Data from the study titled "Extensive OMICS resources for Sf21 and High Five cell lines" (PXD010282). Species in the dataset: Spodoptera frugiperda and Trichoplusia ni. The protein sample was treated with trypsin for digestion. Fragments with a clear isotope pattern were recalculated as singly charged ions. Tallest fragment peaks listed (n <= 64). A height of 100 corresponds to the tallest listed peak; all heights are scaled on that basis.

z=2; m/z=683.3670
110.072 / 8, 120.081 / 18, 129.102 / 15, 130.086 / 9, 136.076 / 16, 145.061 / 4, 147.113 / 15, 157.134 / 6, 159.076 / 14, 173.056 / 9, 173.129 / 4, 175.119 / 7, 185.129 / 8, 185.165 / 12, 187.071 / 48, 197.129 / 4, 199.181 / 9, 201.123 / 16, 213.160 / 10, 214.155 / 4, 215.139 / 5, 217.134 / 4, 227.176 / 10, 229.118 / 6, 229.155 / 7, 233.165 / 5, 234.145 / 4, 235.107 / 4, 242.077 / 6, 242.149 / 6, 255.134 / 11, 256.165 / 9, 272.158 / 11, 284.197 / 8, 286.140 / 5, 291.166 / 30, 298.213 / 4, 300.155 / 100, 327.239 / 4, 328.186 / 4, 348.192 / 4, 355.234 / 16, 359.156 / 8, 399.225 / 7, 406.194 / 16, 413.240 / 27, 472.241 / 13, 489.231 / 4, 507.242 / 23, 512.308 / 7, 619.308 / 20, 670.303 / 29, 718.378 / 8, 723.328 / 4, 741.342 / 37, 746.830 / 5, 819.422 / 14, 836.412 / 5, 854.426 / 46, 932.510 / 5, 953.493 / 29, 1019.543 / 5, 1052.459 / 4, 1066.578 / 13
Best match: DALLVIAYTDGSK (very high, 99%)
Modified residues: none | Theoretical neutral mass: 1364.7187 Da | Intensity explained: 71% | Cleavages seen: 11 of 12 | Observed mass: 1364.719 Da
Peak assignments:
110.072 / 8 "unassigned", 120.081 / 18 "unassigned", 129.102 / 15 "y1-18", 130.086 / 9 "y1-17", 136.076 / 16 "imm Y", 145.061 / 4 "internal-GS", 147.113 / 15 "y1", 157.134 / 6 "internal-AL-28", 159.076 / 14 "a2", 173.056 / 9 "internal-DG", 173.129 / 4 "unassigned", 175.119 / 7 "unassigned", 185.129 / 8 "internal-AL", 185.165 / 12 "internal-LV-28", 187.071 / 48 "b2", 197.129 / 4 "unassigned", 199.181 / 9 "internal-LL-28", 201.123 / 16 "unassigned", 213.160 / 10 "internal-LV", 214.155 / 4 "unassigned", 215.139 / 5 "unassigned", 217.134 / 4 "unassigned", 227.176 / 10 "internal-LL", 229.118 / 6 "unassigned", 229.155 / 7 "unassigned", 233.165 / 5 "unassigned", 234.145 / 4 "y2", 235.107 / 4 "internal-AY", 242.077 / 6 "unassigned", 242.149 / 6 "unassigned", 255.134 / 11 "unassigned", 256.165 / 9 "unassigned", 272.158 / 11 "a3", 284.197 / 8 "internal-VIA", 286.140 / 5 "unassigned", 291.166 / 30 "y3", 298.213 / 4 "internal-ALL", 300.155 / 100 "b3", 327.239 / 4 "unassigned", 328.186 / 4 "unassigned", 348.192 / 4 "internal-IAY", 355.234 / 16 "unassigned", 359.156 / 8 "unassigned", 399.225 / 7 "unassigned", 406.194 / 16 "y4", 413.240 / 27 "b4", 472.241 / 13 "unassigned", 489.231 / 4 "y5-18", 507.242 / 23 "y5", 512.308 / 7 "b5", 619.308 / 20 "unassigned", 670.303 / 29 "y6", 718.378 / 8 "unassigned", 723.328 / 4 "y7-18", 741.342 / 37 "y7", 746.830 / 5 "unassigned", 819.422 / 14 "unassigned", 836.412 / 5 "y8-18", 854.426 / 46 "y8", 932.510 / 5 "unassigned", 953.493 / 29 "y9", 1019.543 / 5 "unassigned", 1052.459 / 4 "unassigned", 1066.578 / 13 "y10"